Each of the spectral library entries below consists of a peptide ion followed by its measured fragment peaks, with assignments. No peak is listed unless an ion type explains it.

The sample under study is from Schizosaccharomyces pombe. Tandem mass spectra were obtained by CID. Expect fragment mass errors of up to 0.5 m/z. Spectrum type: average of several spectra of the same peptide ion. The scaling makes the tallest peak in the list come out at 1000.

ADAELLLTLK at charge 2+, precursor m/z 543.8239
187.10|88 b2
240.00|86 b3-H2O
361.30|712 y3
387.20|152 b4
450.80|174 y8++
474.20|789 y4
482.30|133 b5-H2O
500.20|352 b5
534.80|1000 precursor-H2O++
587.40|668 y5
588.60|81 y5 iso1
595.30|130 b6-H2O
613.30|504 b6
682.40|76 y6-H2O
700.50|767 y6
726.30|720 b7
829.50|213 y7
900.60|344 y8
922.60|145 b9-H2O
940.60|79 b9
ID confidence: high, 99%